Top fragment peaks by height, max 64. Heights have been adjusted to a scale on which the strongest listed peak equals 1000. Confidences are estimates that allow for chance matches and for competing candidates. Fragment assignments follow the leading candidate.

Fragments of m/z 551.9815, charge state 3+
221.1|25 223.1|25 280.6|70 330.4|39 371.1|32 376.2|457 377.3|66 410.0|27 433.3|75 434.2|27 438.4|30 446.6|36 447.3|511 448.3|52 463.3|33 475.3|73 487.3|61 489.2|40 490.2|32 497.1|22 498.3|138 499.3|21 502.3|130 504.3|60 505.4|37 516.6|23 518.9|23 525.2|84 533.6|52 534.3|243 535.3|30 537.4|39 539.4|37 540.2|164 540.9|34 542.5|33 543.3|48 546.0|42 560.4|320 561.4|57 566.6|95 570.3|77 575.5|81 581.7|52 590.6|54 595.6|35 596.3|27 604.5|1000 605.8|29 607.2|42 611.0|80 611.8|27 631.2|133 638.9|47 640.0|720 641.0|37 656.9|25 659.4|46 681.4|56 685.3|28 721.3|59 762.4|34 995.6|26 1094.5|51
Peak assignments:
376.2 y1
447.3 y2
560.4 y3
659.4 y4
487.3 y7++
681.4 b7
995.6 b10
498.3 b10++
1094.5 b11
604.5 b12++
640.0 b13++
631.2 b13-H2O++ or b13-NH3++
377.3 y1 iso1
448.3 y2 iso1
561.4 y3 iso1
Potential peptides:
1. RPGAALDPGC(cam)VLAK(tmt) [0.99]
Monoisotopic mass: 1652.9235 Da | Bond coverage: 5 of 13 | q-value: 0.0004 | Protein: Acetyl-CoA carboxylase 1 (ACACA, Q13085) | Position in protein: 804-817 | Neutral mass: 1652.923 Da

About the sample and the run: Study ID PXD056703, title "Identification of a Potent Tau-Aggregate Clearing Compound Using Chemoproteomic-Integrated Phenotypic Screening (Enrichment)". The sample comes from Homo sapiens. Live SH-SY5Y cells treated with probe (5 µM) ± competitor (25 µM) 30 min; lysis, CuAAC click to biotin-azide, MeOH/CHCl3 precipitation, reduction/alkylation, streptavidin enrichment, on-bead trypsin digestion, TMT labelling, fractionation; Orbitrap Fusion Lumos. The sample: strain: SH-SY5Y; material: cell lysate; extract: streptavidin enrichment of probe-labelled proteins. Enzyme used for proteolysis: trypsin. The instrument in this experiment was Orbitrap Fusion Lumos; ions were fragmented by CID. The fragment scans are low resolution (about ±0.5 m/z).